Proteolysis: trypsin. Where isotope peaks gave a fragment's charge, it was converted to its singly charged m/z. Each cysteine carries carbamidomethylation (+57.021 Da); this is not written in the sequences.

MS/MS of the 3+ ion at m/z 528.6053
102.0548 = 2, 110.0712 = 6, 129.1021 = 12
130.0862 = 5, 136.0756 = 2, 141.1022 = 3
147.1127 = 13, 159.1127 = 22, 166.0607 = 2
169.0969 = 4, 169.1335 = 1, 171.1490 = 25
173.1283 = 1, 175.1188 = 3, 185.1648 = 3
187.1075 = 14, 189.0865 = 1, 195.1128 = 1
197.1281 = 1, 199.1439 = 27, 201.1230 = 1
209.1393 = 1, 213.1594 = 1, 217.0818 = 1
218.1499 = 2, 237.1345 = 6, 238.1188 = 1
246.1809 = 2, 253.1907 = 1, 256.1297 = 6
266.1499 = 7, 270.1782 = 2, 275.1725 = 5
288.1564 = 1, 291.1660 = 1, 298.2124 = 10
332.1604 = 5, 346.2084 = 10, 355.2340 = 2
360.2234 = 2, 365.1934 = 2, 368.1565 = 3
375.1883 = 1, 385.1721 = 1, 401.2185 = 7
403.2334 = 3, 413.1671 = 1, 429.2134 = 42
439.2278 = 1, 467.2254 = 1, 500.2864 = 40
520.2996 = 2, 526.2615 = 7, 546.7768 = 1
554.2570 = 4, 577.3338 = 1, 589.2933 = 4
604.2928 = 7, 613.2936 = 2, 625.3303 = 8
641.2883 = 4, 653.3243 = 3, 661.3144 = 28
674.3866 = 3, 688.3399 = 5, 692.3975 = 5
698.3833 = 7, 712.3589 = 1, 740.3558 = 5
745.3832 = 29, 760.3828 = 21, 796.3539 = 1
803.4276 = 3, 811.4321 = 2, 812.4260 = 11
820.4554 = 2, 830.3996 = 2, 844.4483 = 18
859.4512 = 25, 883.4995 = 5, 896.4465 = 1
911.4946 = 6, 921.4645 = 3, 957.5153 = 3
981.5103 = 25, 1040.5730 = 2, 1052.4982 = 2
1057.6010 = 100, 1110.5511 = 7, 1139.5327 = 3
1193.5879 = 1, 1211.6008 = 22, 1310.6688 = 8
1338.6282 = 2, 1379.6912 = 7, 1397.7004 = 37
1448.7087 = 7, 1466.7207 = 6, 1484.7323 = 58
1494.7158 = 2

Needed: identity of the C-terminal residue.
Lysine (K)

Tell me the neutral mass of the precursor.
1582.794 Da = 3 × (m/z − 1.00728).

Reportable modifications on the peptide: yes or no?
No, there is none to report.

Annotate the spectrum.
102.0548 = Imm-E, 110.0712 = Imm-H, 129.1021 = y1-H2O, 130.0862 = y1-NH3, 147.1127 = y1, 159.1127 = a2, 169.0969 = b2-H2O, 187.1075 = b2, 201.1230 = y2-NH3, 218.1499 = y2, 256.1297 = b3-H2O, 275.1725 = y3, 288.1564 = int(SVT), 346.2084 = y4, 368.1565 = int(TEH), 375.1883 = int(SSVT), 467.2254 = int(VTEH), 546.7768 = y11-H2O²⁺, 589.2933 = y6, 712.3589 = a7, 740.3558 = b7, 745.3832 = y8, 844.4483 = y9, 896.4465 = b9, 981.5103 = y10, 1110.5511 = y11, 1193.5879 = y12-H2O, 1211.6008 = y12, 1310.6688 = y13, 1379.6912 = y14-H2O, 1397.7004 = y14, 1466.7207 = y15-H2O, 1484.7323 = y15

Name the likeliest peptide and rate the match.
  VSSVTEHVGVQDAGAK: 99%

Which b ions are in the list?
b2, b7 and b9.

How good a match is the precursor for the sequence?
The calculated m/z equals 528.6056; accordingly, the error equals -0.6 ppm.

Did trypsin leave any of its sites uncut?
It has none.